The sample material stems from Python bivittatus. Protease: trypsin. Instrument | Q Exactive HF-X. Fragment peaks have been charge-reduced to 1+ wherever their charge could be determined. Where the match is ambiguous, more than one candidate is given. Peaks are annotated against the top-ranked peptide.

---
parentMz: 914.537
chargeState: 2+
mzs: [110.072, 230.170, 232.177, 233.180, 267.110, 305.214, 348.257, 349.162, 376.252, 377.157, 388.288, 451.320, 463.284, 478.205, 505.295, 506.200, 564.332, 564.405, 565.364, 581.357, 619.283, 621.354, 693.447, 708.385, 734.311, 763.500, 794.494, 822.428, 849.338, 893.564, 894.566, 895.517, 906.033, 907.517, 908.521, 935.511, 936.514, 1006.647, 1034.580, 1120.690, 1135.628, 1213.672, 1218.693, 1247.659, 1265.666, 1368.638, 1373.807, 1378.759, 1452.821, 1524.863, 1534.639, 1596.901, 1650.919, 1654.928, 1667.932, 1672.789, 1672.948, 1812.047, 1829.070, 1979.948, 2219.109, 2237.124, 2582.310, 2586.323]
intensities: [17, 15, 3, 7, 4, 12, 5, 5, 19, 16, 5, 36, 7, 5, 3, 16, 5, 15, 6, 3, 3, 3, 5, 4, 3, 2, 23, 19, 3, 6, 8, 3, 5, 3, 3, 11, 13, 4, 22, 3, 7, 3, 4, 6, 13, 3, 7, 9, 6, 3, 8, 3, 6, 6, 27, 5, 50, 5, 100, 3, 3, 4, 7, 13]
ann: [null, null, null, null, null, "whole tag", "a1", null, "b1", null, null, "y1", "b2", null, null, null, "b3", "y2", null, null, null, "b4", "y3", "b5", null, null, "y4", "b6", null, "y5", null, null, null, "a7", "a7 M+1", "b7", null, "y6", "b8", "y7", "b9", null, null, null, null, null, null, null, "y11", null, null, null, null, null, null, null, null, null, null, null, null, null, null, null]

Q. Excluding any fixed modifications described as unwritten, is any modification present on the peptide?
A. Yes, modified as follows: a TMTpro tag on the N-terminus and a TMTpro tag on K12.

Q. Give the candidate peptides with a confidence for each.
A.
1. [TMTpro]-ASTGSNIVTEIK[TMTpro] (confidence 99%)

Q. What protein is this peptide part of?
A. Synaptophysin-like protein 1 (LOC103059423, A0A9F5IYS9), residues 149 to 160.

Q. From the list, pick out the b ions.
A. b1, b2, b3, b4, b5, b6, b7, b8 and b9.